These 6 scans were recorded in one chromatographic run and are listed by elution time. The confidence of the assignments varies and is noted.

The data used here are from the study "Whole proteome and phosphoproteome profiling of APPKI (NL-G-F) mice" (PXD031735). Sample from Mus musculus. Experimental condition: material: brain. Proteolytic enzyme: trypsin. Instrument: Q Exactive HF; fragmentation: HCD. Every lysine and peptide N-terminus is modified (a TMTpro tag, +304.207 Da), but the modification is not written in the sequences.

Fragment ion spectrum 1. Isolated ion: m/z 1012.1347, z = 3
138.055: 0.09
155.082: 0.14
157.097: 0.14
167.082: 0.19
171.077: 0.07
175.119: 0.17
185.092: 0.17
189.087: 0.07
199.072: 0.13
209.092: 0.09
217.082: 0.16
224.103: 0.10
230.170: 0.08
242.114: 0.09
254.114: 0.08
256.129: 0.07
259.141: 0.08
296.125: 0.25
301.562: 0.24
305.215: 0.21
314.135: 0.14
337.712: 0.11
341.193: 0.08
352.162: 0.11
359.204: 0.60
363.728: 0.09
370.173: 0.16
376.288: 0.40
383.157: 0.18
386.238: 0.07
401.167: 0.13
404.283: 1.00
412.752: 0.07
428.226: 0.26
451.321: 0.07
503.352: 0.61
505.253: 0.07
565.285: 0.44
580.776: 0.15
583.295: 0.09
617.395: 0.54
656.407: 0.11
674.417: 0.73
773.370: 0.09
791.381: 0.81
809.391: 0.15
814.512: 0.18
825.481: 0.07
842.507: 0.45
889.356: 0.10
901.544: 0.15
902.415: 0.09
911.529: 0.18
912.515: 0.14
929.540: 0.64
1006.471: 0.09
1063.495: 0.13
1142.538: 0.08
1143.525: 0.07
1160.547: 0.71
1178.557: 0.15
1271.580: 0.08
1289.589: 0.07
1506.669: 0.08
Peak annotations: [(175.119, "y1 +R"), (359.204, "y3 +PS"), (889.356, "y7"), (404.283, "b1 +V"), (503.352, "b2 +V"), (617.395, "b3 +N"), (674.417, "b4 +G"), (842.507, "b6 +PA"), (929.540, "b7 +S"), (341.193, "y3-H2O"), (428.226, "y4-H3PO4"), (565.285, "y5-H3PO4"), (791.381, "y7-H3PO4"), (1006.471, "y9-H3PO4"), (1063.495, "y10-H3PO4"), (1160.547, "y11-H3PO4"), (580.776, "y11-H3PO4(2+)"), (1289.589, "y12-H3PO4"), (656.407, "b4-H2O"), (825.481, "b6-NH3"), (911.529, "b7-H2O"), (912.515, "b7-NH3"), (376.288, "a1"), (814.512, "a6"), (901.544, "a7"), (155.082, "internal GP"), (157.097, "internal SP-CO"), (167.082, "internal SP-H2O"), (171.077, "internal ST-H2O"), (185.092, "internal SP"), (189.087, "internal ST"), (199.072, "internal SE-H2O"), (217.082, "internal SE"), (224.103, "internal PGS-H2O"), (242.114, "internal PGS"), (256.129, "internal PAS"), (296.125, "internal PSE-H2O"), (314.135, "internal PSE"), (370.173, "internal PGSQ"), (401.167, "internal SPSE"), (305.215, "cleaved tag")]
Proposed peptide: VVNGPASPSESTSEEPGSQPEHS(ph)PSR as its M+1 isotope
How sure: 98%
Modified residues: phosphorylation on S23
Calculated monoisotopic mass: 3032.3685 Da
Protein's organism: Mus musculus
Residues whose order the peaks leave open: P5-A6, P8-Q19, P20-S23, P24-S25

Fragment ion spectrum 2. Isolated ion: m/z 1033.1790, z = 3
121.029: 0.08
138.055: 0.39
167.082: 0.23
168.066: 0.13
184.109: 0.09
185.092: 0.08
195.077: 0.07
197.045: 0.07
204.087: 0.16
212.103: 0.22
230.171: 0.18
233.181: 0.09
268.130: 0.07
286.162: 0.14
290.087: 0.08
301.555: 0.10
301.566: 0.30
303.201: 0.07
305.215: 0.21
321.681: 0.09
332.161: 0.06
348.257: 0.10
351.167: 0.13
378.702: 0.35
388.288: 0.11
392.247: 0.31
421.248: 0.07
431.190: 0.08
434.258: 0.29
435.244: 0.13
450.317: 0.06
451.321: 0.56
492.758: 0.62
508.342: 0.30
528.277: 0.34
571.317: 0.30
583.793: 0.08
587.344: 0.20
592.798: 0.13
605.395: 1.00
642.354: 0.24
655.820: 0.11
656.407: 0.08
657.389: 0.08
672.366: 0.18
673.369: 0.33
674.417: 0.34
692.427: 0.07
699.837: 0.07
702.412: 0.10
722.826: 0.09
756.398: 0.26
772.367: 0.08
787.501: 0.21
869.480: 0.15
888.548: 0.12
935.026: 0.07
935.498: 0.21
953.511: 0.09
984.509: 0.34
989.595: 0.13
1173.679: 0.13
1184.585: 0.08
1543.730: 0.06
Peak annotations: [(451.321, "y1 +K"), (508.342, "y2 +G"), (605.395, "y3 +P"), (303.201, "y3(2+)"), (434.258, "b1 +E"), (571.317, "b2 +H"), (286.162, "b2(2+)"), (642.354, "b3 +A"), (321.681, "b3(2+)"), (756.398, "b4 +N"), (378.702, "b4(2+)"), (869.480, "b5 +I"), (435.244, "b5(2+)"), (984.509, "b6 +D"), (492.758, "b6(2+)"), (528.277, "b7(2+) +A"), (674.417, "y4-H3PO4"), (787.501, "y5-H3PO4"), (888.548, "y6-H3PO4"), (989.595, "y7-H3PO4"), (1173.679, "y9-H3PO4"), (587.344, "y9-H3PO4(2+)"), (583.793, "b8-NH3(2+)"), (655.820, "b10-NH3(2+)"), (167.082, "internal PS-H2O"), (184.109, "internal PN-CO"), (185.092, "internal PS"), (212.103, "internal PN"), (305.215, "cleaved tag")]
Proposed peptide: EHANIDAQSGSQAPNPSTTIS(ph)PGK as its M+2 isotope
How sure: 85%
Modified residues: phosphorylation on S21
Calculated monoisotopic mass: 3094.5218 Da
Protein's organism: Mus musculus
Residues whose order the peaks leave open: Q8-S21

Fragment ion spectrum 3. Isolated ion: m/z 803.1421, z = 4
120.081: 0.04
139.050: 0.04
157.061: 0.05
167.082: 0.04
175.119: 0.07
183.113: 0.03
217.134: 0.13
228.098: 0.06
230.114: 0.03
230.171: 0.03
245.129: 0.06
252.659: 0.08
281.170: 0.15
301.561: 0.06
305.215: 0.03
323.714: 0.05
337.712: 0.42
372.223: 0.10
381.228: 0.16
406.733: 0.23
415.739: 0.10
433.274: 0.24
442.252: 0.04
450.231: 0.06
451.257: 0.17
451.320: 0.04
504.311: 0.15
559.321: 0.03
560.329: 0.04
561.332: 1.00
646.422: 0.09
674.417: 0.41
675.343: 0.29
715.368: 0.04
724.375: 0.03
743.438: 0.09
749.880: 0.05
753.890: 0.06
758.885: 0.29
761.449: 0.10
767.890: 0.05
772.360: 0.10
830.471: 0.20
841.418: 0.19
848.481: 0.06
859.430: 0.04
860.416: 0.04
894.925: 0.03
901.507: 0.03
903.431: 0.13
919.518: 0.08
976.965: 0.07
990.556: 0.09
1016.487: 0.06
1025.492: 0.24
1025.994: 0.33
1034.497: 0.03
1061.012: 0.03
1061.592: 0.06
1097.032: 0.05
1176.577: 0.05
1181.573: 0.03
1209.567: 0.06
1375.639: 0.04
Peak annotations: [(175.119, "y1 +R"), (450.231, "y4 +SST"), (675.343, "y6 +PQ"), (859.430, "y8 +PS"), (724.375, "y13(2+)"), (433.274, "b1 +Q"), (504.311, "b2 +A"), (561.332, "b3 +G"), (674.417, "b4 +L"), (761.449, "b5 +S"), (848.481, "b6 +S"), (919.518, "b7 +A"), (990.556, "b8 +A"), (1061.592, "b9 +A"), (841.418, "y8-H2O"), (1176.577, "y11-H2O"), (715.368, "y13-H2O(2+)"), (758.885, "y14-H3PO4(2+)"), (903.431, "y17-H3PO4(2+)"), (976.965, "y18-H3PO4(2+)"), (1025.492, "y19-H3PO4(2+)"), (1061.012, "y20-H3PO4(2+)"), (743.438, "b5-H2O"), (830.471, "b6-H2O"), (901.507, "b7-H2O"), (646.422, "a4"), (217.134, "internal PF-CO"), (230.114, "internal SAA"), (245.129, "internal PF"), (120.081, "Imm-F"), (305.215, "cleaved tag"), (1025.994, "y19-H3PO4(2+) M+1")]
Proposed peptide: QAGLSSAAAPFSSDS(ph)PRPTHPSPQSSTR as its M+1 isotope
How sure: 55%
Other contenders: QAGLSSAAAPFSSDSPRPT(ph)HPSPQSSTR as its M+1 isotope [15%]; QAGLSSAAAPFSS(ph)DSPRPTHPSPQSSTR as its M+1 isotope [10%]; QAGLSSAAAPFS(ph)SDSPRPTHPSPQSSTR as its M+1 isotope [10%]
Positional isomers that this scan does not fully resolve.
Protein's organism: Mus musculus

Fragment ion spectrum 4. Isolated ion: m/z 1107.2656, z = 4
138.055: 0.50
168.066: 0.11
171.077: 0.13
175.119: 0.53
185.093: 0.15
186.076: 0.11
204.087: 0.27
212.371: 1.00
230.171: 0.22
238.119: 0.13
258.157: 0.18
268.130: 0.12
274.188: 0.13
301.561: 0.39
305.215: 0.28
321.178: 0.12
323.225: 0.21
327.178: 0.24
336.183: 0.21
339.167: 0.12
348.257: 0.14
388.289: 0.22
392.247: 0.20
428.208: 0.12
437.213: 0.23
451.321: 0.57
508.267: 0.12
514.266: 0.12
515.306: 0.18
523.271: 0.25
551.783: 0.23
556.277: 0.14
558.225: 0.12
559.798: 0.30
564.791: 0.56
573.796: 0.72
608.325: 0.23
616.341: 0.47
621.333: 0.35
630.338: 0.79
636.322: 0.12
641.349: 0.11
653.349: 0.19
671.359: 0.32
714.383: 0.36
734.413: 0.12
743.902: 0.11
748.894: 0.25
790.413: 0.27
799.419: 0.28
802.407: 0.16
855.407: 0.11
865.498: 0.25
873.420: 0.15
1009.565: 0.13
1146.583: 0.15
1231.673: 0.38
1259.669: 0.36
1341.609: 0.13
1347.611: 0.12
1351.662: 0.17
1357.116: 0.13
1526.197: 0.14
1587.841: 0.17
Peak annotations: [(175.119, "y1 +R"), (515.306, "y4 +PSR"), (258.157, "y4(2+)"), (392.247, "b1 +S"), (734.413, "b4 +RGE"), (523.271, "b7(2+) +HSS"), (1146.583, "b8 +T"), (573.796, "b8(2+)"), (1259.669, "b9 +L"), (630.338, "b9(2+)"), (714.383, "b11(2+) +PA"), (671.359, "y6-H3PO4"), (336.183, "y6-H3PO4(2+)"), (873.420, "y8-H3PO4"), (437.213, "y8-H3PO4(2+)"), (514.266, "b7-H2O(2+)"), (564.791, "b8-H2O(2+)"), (621.333, "b9-H2O(2+)"), (748.894, "b12-H2O(2+)"), (799.419, "b13-H2O(2+)"), (1231.673, "a9"), (305.215, "cleaved tag")]
Proposed peptide: SRGEHSSTLPASTPSYTSGTSPTSLSSLEEDSDSS(ph)PSRR as its M+1 isotope
How sure: 75%
Other contenders: SRGEHSSTLPASTPSYTSGTSPTSLSSLEEDSDS(ph)SPSRR as its M+1 isotope [15%]
Positional isomers that this scan does not fully resolve.
Protein's organism: Mus musculus

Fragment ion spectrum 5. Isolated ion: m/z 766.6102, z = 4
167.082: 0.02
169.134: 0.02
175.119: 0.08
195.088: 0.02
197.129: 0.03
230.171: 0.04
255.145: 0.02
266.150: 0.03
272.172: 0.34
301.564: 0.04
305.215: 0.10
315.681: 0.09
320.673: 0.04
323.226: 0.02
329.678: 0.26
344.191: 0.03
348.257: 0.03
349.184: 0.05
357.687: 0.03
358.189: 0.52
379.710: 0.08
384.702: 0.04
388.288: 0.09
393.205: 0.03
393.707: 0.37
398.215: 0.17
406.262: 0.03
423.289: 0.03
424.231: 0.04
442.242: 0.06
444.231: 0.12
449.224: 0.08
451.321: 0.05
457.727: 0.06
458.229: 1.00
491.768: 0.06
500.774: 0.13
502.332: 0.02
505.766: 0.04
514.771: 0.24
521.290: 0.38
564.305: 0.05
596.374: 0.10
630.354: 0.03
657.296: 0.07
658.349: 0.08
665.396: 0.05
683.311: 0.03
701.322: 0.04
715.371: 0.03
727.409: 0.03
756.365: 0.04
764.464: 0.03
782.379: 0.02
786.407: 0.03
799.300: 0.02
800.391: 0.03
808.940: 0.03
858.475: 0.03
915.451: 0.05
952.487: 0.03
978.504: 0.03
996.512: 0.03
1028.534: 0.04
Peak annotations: [(175.119, "y1 +R"), (272.172, "y2 +P"), (799.300, "y7"), (406.262, "b1 +T"), (521.290, "b2 +D"), (658.349, "b3 +H"), (329.678, "b3(2+)"), (715.371, "b4 +G"), (358.189, "b4(2+)"), (786.407, "b5 +A"), (393.707, "b5(2+)"), (915.451, "b6 +E"), (458.229, "b6(2+)"), (1028.534, "b7 +I"), (514.771, "b7(2+)"), (564.305, "b8(2+) +V"), (255.145, "y2-NH3"), (442.242, "y4-H3PO4"), (701.322, "y7-H3PO4"), (800.391, "y8-H3PO4"), (996.512, "y10-H3PO4"), (320.673, "b3-H2O(2+)"), (349.184, "b4-H2O(2+)"), (384.702, "b5-H2O(2+)"), (449.224, "b6-H2O(2+)"), (505.766, "b7-H2O(2+)"), (630.354, "a3"), (169.134, "internal PV-CO"), (195.088, "internal HG"), (197.129, "internal PV"), (305.215, "cleaved tag")]
Proposed peptide: TDHGAEIVY(ph)KS(ph)PVVSGDTS(ph)PR
How sure: 85%
Other contenders: TDHGAEIVY(ph)KS(ph)PVVSGDT(ph)SPR [10%]
Positional isomers that this scan does not fully resolve.
Modified residues: phosphorylation on Y9, phosphorylation on S11 and phosphorylation on S19
Calculated monoisotopic mass: 3062.4050 Da
Mass error: +2.2 ppm
Protein's organism: Mus musculus
Residues whose order the peaks leave open: Y9-V14, S15-S19

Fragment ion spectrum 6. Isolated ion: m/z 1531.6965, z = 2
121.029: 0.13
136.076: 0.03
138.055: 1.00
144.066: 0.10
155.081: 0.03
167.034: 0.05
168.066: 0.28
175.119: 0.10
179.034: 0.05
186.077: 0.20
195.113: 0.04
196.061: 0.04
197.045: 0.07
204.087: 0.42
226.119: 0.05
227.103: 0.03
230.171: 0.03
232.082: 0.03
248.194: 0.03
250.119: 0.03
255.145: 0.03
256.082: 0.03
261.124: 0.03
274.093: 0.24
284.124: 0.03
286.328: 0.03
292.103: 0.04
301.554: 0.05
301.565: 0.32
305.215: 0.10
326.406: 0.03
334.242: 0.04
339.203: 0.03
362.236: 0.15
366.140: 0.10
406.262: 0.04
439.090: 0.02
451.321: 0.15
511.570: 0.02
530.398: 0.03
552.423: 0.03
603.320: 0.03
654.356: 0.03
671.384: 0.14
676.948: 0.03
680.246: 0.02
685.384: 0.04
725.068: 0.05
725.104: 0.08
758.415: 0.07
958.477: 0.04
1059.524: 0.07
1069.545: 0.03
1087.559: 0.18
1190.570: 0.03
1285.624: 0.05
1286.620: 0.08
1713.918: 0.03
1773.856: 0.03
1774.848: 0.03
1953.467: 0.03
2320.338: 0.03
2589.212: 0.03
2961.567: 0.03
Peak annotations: [(175.119, "y1 +R"), (671.384, "y6"), (758.415, "y7 +S"), (1087.559, "y10 +PTM"), (362.236, "b1 +G"), (685.384, "b4 +PPE"), (958.477, "b7 +GSE"), (1059.524, "b8 +T"), (1190.570, "b9 +M"), (654.356, "y6-NH3"), (1069.545, "y10-H2O"), (1285.624, "y12-H3PO4"), (1773.856, "y16-H3PO4"), (334.242, "a1"), (136.076, "Imm-Y"), (305.215, "cleaved tag"), (1286.620, "y12-H3PO4 M+1"), (1774.848, "y16-H3PO4 M+1")]
Proposed peptide: GPPEGSETMPYIDES(ph)PTMSPQLSAR as its M+1 isotope
How sure: 90%
Modified residues: phosphorylation on S15
Calculated monoisotopic mass: 3060.3782 Da
Protein's organism: Mus musculus
Residues whose order the peaks leave open: P2-E4, G5-E7, P10-S15, P16-M18, P20-A24